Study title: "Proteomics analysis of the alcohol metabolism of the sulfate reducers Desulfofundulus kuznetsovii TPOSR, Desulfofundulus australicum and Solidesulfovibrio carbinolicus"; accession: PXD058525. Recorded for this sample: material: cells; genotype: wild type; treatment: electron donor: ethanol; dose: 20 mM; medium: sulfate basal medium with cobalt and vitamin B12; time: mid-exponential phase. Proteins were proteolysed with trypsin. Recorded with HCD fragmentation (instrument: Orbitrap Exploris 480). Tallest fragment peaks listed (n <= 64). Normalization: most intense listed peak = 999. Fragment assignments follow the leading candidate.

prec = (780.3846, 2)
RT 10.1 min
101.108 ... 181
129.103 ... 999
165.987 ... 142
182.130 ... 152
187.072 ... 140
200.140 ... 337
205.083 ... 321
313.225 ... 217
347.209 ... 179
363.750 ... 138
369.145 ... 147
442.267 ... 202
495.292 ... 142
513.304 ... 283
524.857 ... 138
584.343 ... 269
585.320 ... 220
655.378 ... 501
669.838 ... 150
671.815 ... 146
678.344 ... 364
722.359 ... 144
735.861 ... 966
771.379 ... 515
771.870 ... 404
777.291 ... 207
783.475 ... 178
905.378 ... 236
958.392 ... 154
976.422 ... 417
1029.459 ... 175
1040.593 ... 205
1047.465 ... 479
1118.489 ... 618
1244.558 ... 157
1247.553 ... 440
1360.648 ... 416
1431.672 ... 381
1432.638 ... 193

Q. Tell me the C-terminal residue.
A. A, alanine.

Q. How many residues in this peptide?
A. Number of residues: 16.

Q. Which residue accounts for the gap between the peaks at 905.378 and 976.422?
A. The residue matching the gap of 71.044 is alanine (A), residue mass 71.037.

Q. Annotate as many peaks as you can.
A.
735.861 b15++
1118.489 y12
771.379 precursor-H2O++
655.378 b7
1047.465 y11
1247.553 y13
976.422 y10
771.870 precursor-NH3++
1431.672 y15
678.344 b14++
200.140 b2
205.083 y2
513.304 b5
584.343 b6
905.378 y9
585.320 b12++
313.225 b3
777.291 y8
442.267 b4
101.108 a1
783.475 b8
1029.459 y11-H2O
182.130 b2-H2O
669.838 b14-NH3++
671.815 y14-H2O++
495.292 b5-H2O
187.072 y2-H2O

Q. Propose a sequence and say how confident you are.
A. KALEAAAKAGEEGEDA (high, 99%)

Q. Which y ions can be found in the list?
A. y2, y8, y9, y10, y11, y12, y13 and y15.

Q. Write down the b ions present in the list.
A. b2, b3, b4, b5, b6, b7, b8, b12, b14 and b15.

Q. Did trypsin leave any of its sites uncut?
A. Cleavage was missed after K1 and K8, for a total of 2.

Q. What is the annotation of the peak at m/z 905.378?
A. m/z 905.378 is identified as y9, representing the last 9 residues (KAGEEGEDA), charge 1+.